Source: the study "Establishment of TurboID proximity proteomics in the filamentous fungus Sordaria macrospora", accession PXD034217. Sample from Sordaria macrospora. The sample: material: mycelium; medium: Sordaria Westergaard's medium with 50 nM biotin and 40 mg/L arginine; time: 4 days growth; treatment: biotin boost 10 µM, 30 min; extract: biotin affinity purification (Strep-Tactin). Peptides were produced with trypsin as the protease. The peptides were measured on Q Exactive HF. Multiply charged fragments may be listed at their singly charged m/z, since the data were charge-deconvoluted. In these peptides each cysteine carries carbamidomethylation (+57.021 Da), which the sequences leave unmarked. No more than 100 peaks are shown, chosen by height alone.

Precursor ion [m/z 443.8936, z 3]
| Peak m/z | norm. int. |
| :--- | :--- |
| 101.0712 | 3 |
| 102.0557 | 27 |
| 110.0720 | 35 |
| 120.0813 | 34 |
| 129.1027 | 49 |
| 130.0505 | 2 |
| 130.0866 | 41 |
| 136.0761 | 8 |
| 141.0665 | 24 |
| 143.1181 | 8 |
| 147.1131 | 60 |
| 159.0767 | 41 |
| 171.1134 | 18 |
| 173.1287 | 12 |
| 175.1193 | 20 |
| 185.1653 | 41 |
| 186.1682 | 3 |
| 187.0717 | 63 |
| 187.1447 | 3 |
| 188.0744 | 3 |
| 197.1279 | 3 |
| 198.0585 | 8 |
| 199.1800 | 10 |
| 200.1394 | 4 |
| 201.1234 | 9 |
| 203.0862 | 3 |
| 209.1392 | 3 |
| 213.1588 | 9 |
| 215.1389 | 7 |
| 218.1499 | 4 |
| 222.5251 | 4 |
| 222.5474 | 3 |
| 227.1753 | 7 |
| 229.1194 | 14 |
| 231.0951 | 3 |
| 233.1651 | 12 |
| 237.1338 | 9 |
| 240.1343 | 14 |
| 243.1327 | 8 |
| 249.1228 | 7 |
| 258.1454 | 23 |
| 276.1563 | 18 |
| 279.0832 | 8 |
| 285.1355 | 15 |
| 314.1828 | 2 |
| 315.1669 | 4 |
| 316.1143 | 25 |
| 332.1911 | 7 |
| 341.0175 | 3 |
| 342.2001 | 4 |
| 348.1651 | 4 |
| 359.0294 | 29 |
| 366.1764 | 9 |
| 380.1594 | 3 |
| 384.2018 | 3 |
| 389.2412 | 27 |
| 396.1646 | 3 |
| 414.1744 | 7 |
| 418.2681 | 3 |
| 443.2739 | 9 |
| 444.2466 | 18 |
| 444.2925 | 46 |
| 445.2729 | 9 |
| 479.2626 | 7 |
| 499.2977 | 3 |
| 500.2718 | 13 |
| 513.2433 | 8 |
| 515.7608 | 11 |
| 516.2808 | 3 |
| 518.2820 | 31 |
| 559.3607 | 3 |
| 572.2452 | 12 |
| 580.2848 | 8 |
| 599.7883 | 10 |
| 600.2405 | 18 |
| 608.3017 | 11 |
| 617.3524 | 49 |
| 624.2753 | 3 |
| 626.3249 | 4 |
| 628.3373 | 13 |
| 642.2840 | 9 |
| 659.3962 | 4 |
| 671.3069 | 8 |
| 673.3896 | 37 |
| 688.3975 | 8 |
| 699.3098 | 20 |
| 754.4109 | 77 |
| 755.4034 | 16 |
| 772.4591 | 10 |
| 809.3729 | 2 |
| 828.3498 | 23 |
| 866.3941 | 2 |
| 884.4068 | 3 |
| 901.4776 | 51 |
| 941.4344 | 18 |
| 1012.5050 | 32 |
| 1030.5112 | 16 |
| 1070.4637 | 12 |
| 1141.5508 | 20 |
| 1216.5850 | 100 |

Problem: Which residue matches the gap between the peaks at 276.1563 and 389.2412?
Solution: Difference 113.0849, in line with leucine or isoleucine (L/I) (residue mass 113.0841).

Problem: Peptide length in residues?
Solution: 11 residues in total.

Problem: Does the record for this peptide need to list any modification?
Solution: No.

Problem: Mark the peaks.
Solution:
- y1, 147.1131
- y2, 276.1563
- y3, 389.2412
- y4, 518.2820
- y5, 617.3524
- y6, 754.4109
- y7, 901.4776
- y8, 1030.5112
- y8++, 515.7608
- y9++, 580.2848
- y10, 1216.5850
- b2, 171.1134
- b8, 941.4344
- y1-H2O, 129.1027
- y1-NH3, 130.0866
- y2-H2O, 258.1454
- y4-H2O, 500.2718
- y8-H2O, 1012.5050
- y9-H2O, 1141.5508
- y10-H2O++, 599.7883
- b6-H2O++, 348.1651
- a2, 143.1181
- int GE-CO, 159.0767
- int GE, 187.0717
- int VE-CO, 201.1234
- int HV-CO, 209.1392
- int EL-CO, 215.1389
- int VE, 229.1194
- int HV, 237.1338
- int EL, 243.1327
- int FH, 285.1355
- int GEE, 316.1143
- int VEL, 342.2001
- int HVE, 366.1764
- int FHV, 384.2018
- int EFH-H2O, 396.1646
- int EFH, 414.1744
- int HVEL, 479.2626
- int EFHV, 513.2433
- immonium E, 102.0557
- immonium H, 110.0720
- immonium F, 120.0813
- int GE isotope, 188.0744

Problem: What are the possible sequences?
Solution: IGEEFHVELEK
Probability correct: 99%

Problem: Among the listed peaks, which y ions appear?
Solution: y1, y2, y3, y4, y5, y6, y7, y8, y9 and y10.

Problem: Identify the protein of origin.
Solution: Pyruvate carboxylase (SMACR_05967, A0A8S8ZUM7), residues 1013 to 1023.

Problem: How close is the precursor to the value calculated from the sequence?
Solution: Calc. m/z 443.8944, error -1.7 ppm.